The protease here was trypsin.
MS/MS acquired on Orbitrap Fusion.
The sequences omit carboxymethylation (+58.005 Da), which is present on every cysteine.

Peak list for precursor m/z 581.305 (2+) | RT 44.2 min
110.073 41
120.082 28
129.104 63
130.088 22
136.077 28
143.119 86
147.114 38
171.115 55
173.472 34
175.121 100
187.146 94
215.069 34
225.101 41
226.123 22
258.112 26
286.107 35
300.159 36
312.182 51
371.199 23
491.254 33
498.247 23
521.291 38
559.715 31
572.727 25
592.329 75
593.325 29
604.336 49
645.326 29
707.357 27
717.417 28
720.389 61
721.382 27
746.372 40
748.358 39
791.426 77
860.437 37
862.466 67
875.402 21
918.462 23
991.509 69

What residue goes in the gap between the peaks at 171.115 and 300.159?
Between the peaks lies a gap of 129.044, matching glutamate (E), for which the residue mass is 129.043.

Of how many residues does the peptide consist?
11 residues long.

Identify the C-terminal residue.
Arginine, i.e. R.

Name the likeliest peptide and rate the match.
AVEAAQAAFQR
Confidence in the match: 99%

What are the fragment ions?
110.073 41 unknown
120.082 28 imm(F)
129.104 63 unknown
130.088 22 unknown
136.077 28 unknown
143.119 86 a_2
147.114 38 unknown
171.115 55 b_2
173.472 34 unknown
175.121 100 y_1
187.146 94 unknown
215.069 34 unknown
225.101 41 unknown
226.123 22 unknown
258.112 26 unknown
286.107 35 unknown
300.159 36 b_3
312.182 51 unknown
371.199 23 b_4
491.254 33 unknown
498.247 23 unknown
521.291 38 y_4
559.715 31 unknown
572.727 25 unknown
592.329 75 y_5
593.325 29 unknown
604.336 49 unknown
645.326 29 unknown
707.357 27 unknown
717.417 28 unknown
720.389 61 y_6
721.382 27 unknown
746.372 40 unknown
748.358 39 unknown
791.426 77 y_7
860.437 37 unknown
862.466 67 y_8
875.402 21 unknown
918.462 23 unknown
991.509 69 y_9

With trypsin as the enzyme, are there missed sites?
None present.